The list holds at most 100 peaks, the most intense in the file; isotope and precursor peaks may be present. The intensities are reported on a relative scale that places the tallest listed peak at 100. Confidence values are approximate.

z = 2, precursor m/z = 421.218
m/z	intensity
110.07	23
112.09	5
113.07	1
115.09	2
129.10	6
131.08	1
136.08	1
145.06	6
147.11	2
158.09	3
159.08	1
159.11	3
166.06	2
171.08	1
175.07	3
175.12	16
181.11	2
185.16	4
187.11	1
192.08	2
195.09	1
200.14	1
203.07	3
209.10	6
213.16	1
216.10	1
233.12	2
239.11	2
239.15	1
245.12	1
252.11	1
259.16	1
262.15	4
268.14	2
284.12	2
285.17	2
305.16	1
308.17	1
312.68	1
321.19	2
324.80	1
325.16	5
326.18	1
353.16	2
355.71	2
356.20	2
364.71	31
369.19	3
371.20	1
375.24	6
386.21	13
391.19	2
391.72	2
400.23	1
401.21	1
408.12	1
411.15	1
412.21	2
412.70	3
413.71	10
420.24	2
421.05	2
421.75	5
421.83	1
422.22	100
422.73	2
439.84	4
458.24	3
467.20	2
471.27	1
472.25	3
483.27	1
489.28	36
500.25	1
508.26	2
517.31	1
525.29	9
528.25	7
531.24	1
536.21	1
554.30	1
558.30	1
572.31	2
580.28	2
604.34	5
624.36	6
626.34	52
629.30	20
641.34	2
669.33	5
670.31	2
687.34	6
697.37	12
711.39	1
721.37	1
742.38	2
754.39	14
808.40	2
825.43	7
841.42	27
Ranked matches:
1) SGAHNLSR	99%
Mods: none | Intensity explained: 42% | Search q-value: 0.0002 | Observed mass: 840.421 Da | Termini: one end was not made by the enzyme | Stretches of unproven order: none
Ion assignments:
110.07: H immonium
112.09: R-17 immonium
145.06: b2
158.09: y1-17
175.12: y1
181.11: int(AH-28)
209.10: int(AH)
216.10: b3
245.12: y2-17
252.11: int(HN)
262.15: y2
305.16: y5-17(2+)
325.16: a4
353.16: b4
369.19: y7-17(2+)
375.24: y3
412.21: precursor-18(2+)
412.70: precursor-17(2+)
467.20: b5
471.27: y4-18
472.25: y4-17
489.28: y4
580.28: b6
626.34: y5
697.37: y6
754.39: y7
841.42: precursor

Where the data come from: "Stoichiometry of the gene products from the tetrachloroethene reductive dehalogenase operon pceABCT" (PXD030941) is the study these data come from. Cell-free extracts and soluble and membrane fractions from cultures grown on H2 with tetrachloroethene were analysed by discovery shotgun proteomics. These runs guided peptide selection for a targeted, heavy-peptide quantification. Digestion was done with trypsin. Run on Orbitrap Exploris 480.